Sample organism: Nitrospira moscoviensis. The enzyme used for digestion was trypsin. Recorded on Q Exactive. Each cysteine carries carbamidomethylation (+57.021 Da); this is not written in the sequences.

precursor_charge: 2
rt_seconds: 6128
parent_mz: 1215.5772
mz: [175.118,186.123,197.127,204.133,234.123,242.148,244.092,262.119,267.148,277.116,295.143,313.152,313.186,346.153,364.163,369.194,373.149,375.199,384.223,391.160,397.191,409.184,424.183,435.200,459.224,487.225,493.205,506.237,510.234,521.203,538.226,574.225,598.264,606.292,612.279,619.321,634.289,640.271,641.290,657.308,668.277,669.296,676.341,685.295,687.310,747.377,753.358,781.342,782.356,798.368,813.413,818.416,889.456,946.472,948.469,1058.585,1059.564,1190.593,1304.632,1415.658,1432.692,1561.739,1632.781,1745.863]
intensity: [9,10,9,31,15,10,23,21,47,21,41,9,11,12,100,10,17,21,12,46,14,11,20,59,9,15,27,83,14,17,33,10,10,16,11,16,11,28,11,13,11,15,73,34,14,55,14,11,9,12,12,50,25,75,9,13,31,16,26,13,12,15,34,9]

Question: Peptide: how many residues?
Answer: 23 residues long.

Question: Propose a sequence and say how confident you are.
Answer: FFENFIAEQNMLGAAAGLAACGK (high, 99%)

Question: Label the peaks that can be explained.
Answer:
- y2, 204.133
- y3, 364.163
- y4, 435.200
- y5, 506.237
- y6, 619.321
- y7, 676.341
- y8, 747.377
- y9, 818.416
- y10, 889.456
- y11, 946.472
- y12, 1059.564
- y13, 1190.593
- y14, 1304.632
- y15, 1432.692
- y16, 1561.739
- y17, 1632.781
- y18, 1745.863
- b2, 295.143
- b3, 424.183
- b4, 538.226
- b5, 685.295
- y2-H2O, 186.123
- y3-H2O, 346.153
- y15-NH3, 1415.658
- b4-NH3, 521.203
- a2, 267.148
- a4, 510.234
- internal NF-CO, 234.123
- internal LGA, 242.148
- internal EN, 244.092
- internal NF, 262.119
- internal FE, 277.116
- internal LGAA, 313.186
- internal FEN-H2O, 373.149
- internal NFI, 375.199
- internal FEN, 391.160

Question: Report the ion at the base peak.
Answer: Ion y3 is the peak at m/z 364.163: the last 3 residues (CGK), charge 1+.

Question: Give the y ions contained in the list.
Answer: y2, y3, y4, y5, y6, y7, y8, y9, y10, y11, y12, y13, y14, y15, y16, y17 and y18.

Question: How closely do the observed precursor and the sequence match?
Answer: From the calculated m/z, 1215.5827, an error of -4.5 ppm follows.